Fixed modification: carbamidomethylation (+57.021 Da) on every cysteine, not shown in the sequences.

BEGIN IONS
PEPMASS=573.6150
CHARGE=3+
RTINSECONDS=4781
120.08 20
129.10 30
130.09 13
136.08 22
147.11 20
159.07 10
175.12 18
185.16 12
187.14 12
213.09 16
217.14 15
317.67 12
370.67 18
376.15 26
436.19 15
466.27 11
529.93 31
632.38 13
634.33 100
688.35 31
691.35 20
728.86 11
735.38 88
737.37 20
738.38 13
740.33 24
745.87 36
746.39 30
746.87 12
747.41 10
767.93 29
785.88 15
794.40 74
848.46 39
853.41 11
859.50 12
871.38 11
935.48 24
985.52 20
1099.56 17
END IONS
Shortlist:
- MPDYINHITPQFSR - 99%
PTMs: none
Precursor error: -0.8 ppm
Share of listed intensity explained: 62%
Marked peaks: 175.12 -> y1 | 634.33 -> y5 | 317.67 -> y5++ | 735.38 -> y6 | 848.46 -> y7 | 985.52 -> y8 | 1099.56 -> y9 | 688.35 -> y11++ | 745.87 -> y12++ | 794.40 -> y13++ | 529.93 -> y13+++ | 436.19 -> b7++ | 737.37 -> y12-NH3++ | 785.88 -> y13-NH3++ | 213.09 -> int. PD | 740.33 -> int. PDYINH | 120.08 -> immonium F | 136.08 -> immonium Y

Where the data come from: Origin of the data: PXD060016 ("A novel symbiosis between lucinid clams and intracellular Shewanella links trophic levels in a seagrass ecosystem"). Recorded for this sample: organism: Loripes orbiculatus with symbionts (Candidatus Thiodiazotropha taylori, Shewanella sp.); material: gill tissue; setting: intertidal seagrass sediment. Enzyme: trypsin. The instrument was Q Exactive HF, and the fragmentation method was HCD.